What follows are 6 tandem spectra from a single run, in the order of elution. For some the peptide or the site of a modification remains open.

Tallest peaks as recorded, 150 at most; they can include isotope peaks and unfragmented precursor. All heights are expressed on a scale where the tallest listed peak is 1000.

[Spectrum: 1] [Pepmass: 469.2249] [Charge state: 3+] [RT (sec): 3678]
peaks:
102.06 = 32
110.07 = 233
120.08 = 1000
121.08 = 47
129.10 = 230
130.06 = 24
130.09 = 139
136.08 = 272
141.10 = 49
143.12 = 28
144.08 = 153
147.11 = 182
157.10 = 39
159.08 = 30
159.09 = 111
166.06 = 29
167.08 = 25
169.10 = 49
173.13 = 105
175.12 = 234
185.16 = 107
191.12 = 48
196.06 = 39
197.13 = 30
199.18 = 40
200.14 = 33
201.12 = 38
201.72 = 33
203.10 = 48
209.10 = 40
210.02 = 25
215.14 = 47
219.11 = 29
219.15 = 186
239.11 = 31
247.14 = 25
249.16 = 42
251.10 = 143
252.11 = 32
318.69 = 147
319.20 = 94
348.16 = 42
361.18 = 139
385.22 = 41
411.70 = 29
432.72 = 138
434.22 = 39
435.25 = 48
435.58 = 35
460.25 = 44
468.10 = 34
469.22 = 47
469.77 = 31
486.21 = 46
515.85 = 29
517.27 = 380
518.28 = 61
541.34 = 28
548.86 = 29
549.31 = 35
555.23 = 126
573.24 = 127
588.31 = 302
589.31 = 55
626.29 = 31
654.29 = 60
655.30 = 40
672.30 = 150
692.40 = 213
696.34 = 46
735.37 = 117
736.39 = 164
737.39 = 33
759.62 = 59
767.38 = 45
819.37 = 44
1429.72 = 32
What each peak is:
175.12: y1+
200.14: b2+
588.31: b6+
735.37: b7+
432.72: b8++
120.08: b3-H2O++
102.06: imm. E
136.08: imm. Y
589.31: b6+ isotope
Match: KAGTVMFEYGM[Oxidation]R (good, 85%)
Theoretical neutral mass: 1404.6530 Da; Bonds covered: 5 of 11; Measured neutral mass: 1404.653 Da

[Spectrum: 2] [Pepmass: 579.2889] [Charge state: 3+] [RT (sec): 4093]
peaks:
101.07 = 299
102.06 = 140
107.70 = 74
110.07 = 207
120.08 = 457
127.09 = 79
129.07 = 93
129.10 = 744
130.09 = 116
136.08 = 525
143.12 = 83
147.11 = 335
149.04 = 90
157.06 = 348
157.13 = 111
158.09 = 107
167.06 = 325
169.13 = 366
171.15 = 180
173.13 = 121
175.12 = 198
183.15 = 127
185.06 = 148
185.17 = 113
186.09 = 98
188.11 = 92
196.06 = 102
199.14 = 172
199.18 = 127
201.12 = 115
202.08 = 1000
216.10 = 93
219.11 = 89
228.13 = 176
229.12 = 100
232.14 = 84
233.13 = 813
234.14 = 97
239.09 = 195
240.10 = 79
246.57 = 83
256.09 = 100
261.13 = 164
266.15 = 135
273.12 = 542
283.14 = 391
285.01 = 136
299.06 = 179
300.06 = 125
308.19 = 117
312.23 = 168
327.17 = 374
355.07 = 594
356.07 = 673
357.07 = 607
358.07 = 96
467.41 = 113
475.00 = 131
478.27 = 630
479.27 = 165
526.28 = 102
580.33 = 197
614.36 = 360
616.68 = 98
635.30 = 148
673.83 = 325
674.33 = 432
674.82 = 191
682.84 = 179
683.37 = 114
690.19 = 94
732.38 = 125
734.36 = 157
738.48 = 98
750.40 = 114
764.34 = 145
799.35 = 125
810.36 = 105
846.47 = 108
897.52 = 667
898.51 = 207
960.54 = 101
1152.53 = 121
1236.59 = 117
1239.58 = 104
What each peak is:
147.11: y1+
234.14: y2+
478.27: y4+
1236.59: y11+
682.84: y12++
732.38: y13++
202.08: b2+
273.12: b3+
129.10: y1-H2O+
130.09: y1-NH3+
673.83: y12-H2O++
674.33: y12-NH3++
185.06: b2-NH3+
256.09: b3-NH3+
101.07: imm. Q
102.06: imm. E
120.08: imm. F
479.27: y4+ isotope
Match: SNAVQDADSELKPFSK (good, 90%)
Theoretical neutral mass: 1734.8424 Da; Bonds covered: 7 of 15; Measured neutral mass: 1734.845 Da

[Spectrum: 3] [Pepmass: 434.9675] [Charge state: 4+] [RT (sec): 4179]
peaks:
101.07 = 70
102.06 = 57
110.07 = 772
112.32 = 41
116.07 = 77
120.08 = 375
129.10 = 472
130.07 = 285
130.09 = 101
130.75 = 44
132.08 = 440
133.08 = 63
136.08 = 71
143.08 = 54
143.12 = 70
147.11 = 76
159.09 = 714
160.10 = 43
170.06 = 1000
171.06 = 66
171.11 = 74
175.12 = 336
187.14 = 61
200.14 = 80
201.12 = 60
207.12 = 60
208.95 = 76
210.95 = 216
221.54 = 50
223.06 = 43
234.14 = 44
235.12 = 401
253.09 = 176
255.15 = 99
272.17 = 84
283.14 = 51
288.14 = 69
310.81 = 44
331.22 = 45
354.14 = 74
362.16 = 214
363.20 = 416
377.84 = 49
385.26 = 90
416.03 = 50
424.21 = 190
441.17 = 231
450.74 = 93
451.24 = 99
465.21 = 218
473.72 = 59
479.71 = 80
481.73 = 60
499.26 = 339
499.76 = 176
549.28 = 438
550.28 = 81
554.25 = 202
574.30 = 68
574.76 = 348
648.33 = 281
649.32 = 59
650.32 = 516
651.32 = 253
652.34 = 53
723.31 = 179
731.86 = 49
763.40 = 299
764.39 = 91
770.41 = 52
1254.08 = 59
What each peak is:
175.12: y1+
363.20: y3+
549.28: y4+
650.32: y5+
763.40: y6+
450.74: y7++
499.26: y8++
272.17: a2+
354.14: int THD
441.17: int STHD
110.07: imm. H
159.09: imm. W
160.10: imm. W isotope
451.24: y7++ isotope
499.76: y8++ isotope
550.28: y4+ isotope
651.32: y5+ isotope
Match: WLSTHDPHITWSTR (firm, 99%)
Theoretical neutral mass: 1735.8431 Da; Bonds covered: 7 of 13; Measured neutral mass: 1735.841 Da

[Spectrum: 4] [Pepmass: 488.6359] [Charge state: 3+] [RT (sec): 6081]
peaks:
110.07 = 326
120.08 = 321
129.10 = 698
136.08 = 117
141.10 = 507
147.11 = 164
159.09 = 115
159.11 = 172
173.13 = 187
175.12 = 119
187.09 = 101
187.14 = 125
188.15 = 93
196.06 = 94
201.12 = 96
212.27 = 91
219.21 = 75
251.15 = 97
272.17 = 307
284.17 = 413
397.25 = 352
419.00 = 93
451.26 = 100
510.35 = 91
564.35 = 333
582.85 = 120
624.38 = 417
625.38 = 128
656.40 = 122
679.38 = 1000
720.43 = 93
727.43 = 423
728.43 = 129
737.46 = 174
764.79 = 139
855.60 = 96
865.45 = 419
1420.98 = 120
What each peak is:
147.11: y1+
284.17: y2+
397.25: y3+
624.38: y5+
737.46: y6+
582.85: y10++
656.40: b6+
727.43: b7+
129.10: y1-H2O+
159.11: a2+
110.07: imm. H
728.43: b7+ isotope
Match: VSLKDLALNLLHK (firm, 99%)
Theoretical neutral mass: 1462.8871 Da; Bonds covered: 7 of 12; Measured neutral mass: 1462.886 Da

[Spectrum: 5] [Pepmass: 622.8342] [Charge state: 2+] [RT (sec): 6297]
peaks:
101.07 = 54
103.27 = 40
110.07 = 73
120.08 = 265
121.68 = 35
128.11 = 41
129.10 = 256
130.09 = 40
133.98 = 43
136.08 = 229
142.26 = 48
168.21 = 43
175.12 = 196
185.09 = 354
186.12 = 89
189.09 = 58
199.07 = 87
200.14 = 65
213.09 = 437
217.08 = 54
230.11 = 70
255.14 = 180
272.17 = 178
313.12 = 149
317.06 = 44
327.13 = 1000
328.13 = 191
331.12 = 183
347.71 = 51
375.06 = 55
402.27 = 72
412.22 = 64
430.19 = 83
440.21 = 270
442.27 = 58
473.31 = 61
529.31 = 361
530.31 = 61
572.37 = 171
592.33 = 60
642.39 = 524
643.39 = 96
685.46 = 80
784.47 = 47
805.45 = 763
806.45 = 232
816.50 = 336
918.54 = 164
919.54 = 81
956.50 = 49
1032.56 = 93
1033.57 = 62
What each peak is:
175.12: y1+
805.45: y7+
918.54: y8+
327.13: b3+
440.21: b4+
412.22: a4+
101.07: imm. Q
328.13: b3+ isotope
806.45: y7+ isotope
919.54: y8+ isotope
Match: NPDLSQTSKVR (speculative, 30%)
Measured neutral mass: 1243.654 Da

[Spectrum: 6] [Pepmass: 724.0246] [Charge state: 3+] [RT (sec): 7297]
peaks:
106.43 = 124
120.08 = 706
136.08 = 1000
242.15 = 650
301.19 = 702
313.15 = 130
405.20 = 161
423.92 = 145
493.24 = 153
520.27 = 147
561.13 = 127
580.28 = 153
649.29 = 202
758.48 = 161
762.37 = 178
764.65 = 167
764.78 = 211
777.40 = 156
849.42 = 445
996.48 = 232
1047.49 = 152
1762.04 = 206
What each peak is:
301.19: y3+
649.29: y6+
762.37: y7+
849.42: y8+
996.48: y9+
580.28: y10++
242.15: b2+
313.15: int PTN
120.08: imm. F
136.08: imm. Y
Match: LQWSPTNLAYFSLSTC[Carbamidomethyl]PGK (good, 90%)
Theoretical neutral mass: 2169.0565 Da; Bonds covered: 7 of 18; Measured neutral mass: 2169.052 Da

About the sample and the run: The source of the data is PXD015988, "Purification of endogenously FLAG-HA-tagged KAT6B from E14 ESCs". The analysed material came from Mus musculus. Sample conditions: strain: E14 embryonic stem cells; material: nuclear extract; genotype: endogenous N-terminal FLAG-HA-tagged Kat6b; treatment: FLAG affinity purification, bait KAT6B; extract: anti-FLAG pull-down eluate, in-gel trypsin digest. Peptides were generated by digestion with trypsin. For these measurements the instrument was Orbitrap Fusion Lumos and fragmentation was done by HCD.